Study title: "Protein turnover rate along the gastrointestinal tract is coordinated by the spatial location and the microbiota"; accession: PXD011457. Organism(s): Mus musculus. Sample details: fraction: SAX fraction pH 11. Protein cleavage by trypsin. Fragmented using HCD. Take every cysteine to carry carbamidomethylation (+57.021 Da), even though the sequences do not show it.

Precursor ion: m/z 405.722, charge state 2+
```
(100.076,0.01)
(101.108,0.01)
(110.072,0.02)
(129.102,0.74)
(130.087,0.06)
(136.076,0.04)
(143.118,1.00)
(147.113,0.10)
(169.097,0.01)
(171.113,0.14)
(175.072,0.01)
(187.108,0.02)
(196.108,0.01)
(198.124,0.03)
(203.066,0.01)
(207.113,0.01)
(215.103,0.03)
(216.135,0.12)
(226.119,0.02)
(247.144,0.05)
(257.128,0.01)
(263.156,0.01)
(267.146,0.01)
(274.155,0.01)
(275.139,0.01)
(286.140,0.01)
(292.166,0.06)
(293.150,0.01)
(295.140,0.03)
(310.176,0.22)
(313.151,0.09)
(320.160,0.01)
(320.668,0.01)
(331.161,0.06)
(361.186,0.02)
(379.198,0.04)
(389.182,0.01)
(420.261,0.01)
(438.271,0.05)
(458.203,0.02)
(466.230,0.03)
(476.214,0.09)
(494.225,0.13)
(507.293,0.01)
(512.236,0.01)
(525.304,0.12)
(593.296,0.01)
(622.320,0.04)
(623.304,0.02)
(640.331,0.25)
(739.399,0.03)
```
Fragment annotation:
147.113,y1 +K
310.176,y2 +Y
438.271,y3 +K
525.304,y4 +S
263.156,y4++
640.331,y5 +D
320.668,y5++
739.399,y6 +V
171.113,b2 +AV
286.140,b3 +D
129.102,y1-H2O
130.087,y1-NH3
292.166,y2-H2O
293.150,y2-NH3
420.261,y3-H2O
507.293,y4-H2O
622.320,y5-H2O
623.304,y5-NH3
143.118,a2
175.072,int DS-CO
187.108,int VD-CO
198.124,int SK-H2O
203.066,int DS
215.103,int VD
216.135,int SK
313.151,int DSK-H2O
331.161,int DSK
361.186,int SKY-H2O
379.198,int SKY
494.225,int DSKY
101.108,imm K
136.076,imm Y
Candidate peptides:
* AVDSKYK - very strong, 99%
Mods: none; Molecular formula: C36H59N9O12; Calculated monoisotopic mass: 809.4283 Da; Intensity explained: 89%; Bonds covered: 6 of 6; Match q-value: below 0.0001; Taxon: Mus musculus; Precursor neutral mass: 809.429 Da; Residues the ladder does not order: none